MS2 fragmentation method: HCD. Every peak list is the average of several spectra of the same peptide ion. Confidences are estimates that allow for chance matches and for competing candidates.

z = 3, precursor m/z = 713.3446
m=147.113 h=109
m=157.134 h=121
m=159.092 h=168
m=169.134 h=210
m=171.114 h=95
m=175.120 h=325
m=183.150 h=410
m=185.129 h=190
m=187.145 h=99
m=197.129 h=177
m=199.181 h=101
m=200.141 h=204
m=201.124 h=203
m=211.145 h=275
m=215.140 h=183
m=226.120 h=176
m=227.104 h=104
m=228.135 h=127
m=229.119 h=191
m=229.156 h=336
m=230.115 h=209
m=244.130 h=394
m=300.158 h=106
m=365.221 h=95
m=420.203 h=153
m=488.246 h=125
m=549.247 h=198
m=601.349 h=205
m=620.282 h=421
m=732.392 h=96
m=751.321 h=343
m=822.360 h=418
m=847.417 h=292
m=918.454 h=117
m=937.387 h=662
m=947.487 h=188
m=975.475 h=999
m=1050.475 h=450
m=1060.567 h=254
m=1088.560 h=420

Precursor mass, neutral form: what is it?
2137.012 Da = 3 × (m/z − 1.00728).

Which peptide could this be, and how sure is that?
RYPALMDAGIIDAMAENMR
Conf.: 0.99

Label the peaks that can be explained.
- b9, 975.475
- y8, 937.387
- y9, 1050.475
- y5, 620.282
- b10, 1088.560
- y7, 822.360
- y6, 751.321
- y1, 175.120
- b7, 847.417
- a10, 1060.567
- b5, 601.349
- int ID-CO, 201.124
- y4, 549.247
- int ID, 229.119
- int AL, 185.129
- a9, 947.487
- y3, 420.203
- int AL-CO, 157.134
- b8, 918.454
- int IDA, 300.158
- b6, 732.392
- int GI, 171.114

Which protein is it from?
Putative permease PerM (perM, P0AFI9), residues 120 to 138.

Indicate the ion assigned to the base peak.
m/z 975.475 is due to b9, that is, the first 9 residues (RYPALMDAG), charge 1+.